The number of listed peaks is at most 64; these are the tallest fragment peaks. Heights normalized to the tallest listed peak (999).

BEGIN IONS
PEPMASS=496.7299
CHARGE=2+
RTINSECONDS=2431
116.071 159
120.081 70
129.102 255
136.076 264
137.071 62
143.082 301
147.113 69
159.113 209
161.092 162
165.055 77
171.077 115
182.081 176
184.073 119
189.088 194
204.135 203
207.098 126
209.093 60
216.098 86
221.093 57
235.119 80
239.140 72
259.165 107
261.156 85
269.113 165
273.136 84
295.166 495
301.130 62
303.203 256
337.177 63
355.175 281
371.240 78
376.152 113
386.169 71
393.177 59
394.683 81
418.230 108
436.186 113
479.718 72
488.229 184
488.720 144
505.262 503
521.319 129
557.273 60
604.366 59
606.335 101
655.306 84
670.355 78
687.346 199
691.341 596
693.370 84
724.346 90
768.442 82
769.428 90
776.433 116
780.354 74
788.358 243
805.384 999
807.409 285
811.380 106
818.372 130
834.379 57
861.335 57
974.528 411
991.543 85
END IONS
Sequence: ASM[Oxidation]PHALSY, 0.90
Modifications: oxidation on M3; Calculated mass: 991.4433 Da; Precursor mass error: +1.9 ppm; Share of listed intensity explained: 10%; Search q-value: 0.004; Protein: Integrin alpha-10 (ITGA10, O75578); Organism: Homo sapiens
What each peak is: y1 182.081; y2 269.113; y6 687.346; y7 834.379; b7 724.346; b8 811.380; imm. Y 136.076
Likely interfering peptide: STNWSDVGK (2+, m/z 497.24): y1 147.113; b2 189.088; y2 204.135; y3 303.203; y4 418.230; y5 505.262; y6 691.341; y7 805.384

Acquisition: Sampled organism(s): Homo sapiens. HLA class I immunopeptidomics of primary colorectal tumours was combined with matched RNA-seq. The aim was to find tumour-associated and aberrantly expressed tumour-specific antigens, and to test whether microsatellite-stable tumours are antigen poor compared with microsatellite-unstable ones. Each tumour gave one immunoprecipitation, injected twice. Enzyme: none (no digestion step). MS used: Orbitrap Ascend.